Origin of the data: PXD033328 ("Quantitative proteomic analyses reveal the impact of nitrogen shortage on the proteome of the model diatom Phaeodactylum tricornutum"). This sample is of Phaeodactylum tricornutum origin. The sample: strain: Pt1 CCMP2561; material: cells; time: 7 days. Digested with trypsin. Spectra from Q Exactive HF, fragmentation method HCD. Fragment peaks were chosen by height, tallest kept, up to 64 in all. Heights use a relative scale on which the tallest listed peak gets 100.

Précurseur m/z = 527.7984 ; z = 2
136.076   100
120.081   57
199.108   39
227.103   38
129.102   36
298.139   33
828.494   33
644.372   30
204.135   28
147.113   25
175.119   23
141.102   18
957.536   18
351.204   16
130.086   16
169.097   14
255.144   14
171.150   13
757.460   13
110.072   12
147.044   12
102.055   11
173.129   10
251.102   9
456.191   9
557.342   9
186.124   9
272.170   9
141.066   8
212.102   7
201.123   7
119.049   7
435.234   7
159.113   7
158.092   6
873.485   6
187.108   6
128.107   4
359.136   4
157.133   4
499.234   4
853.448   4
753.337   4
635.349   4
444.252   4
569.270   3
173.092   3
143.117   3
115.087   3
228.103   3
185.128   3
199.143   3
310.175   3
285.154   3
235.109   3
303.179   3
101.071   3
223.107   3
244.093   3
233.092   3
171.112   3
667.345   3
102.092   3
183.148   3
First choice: PEALSLATPR
How sure: 0.99
Other candidates: none in contention
Mods: none; Molecular formula: C46H79N13O15; Theoretical neutral mass: 1053.5819 Da; Mass error: +0.4 ppm; Intensity explained: 35%; Bond coverage: 8 of 9; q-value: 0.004; Organism: Phaeodactylum tricornutum; Precursor neutral mass: 1053.582 Da; Peptide ends: one end was not made by the enzyme
Fragment assignments: 102.055 = imm. E | 158.092 = y(1)-NH3 | 175.119 = y(1) | 199.108 = a(2) | 227.103 = b(2) | 255.144 = y(2)-NH3 | 272.170 = y(2) | 298.139 = b(3) | 444.252 = y(4) | 557.342 = y(5) | 644.372 = y(6) | 757.460 = y(7) | 828.494 = y(8) | 957.536 = y(9)